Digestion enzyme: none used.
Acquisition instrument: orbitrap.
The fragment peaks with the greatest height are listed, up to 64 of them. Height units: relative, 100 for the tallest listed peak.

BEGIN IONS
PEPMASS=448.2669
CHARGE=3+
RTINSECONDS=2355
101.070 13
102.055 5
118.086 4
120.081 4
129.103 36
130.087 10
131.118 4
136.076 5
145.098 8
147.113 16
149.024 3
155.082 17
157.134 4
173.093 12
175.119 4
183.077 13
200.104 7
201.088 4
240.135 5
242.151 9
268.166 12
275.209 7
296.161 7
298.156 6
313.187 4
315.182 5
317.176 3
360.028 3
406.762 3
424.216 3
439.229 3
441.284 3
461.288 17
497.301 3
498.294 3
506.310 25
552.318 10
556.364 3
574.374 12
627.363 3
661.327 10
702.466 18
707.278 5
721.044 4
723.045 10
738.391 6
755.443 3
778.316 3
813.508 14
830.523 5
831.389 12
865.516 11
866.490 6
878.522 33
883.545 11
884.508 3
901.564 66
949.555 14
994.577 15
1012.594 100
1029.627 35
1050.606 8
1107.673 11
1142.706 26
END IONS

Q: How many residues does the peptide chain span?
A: A total of 11 residues.

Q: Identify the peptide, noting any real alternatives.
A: EAIQAQKIWKK 99%

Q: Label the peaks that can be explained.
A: 101.070 (Imm-Q), 102.055 (a1), 129.103 (y1-H2O), 130.087 (y1-NH3), 147.113 (y1), 173.093 (a2), 183.077 (b2-H2O), 200.104 (internal QA), 201.088 (b2), 242.151 (internal IQ), 275.209 (y2), 296.161 (b3-H2O), 313.187 (internal AIQ), 315.182 (internal WK), 424.216 (b4-H2O), 441.284 (internal AQKI), 461.288 (y3), 556.364 (y4-H2O), 574.374 (y4), 702.466 (y5), 813.508 (y6-NH3), 830.523 (y6), 901.564 (y7), 1012.594 (y8-NH3), 1029.627 (y8), 1142.706 (y9)

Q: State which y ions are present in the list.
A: y1, y2, y3, y4, y5, y6, y7, y8 and y9.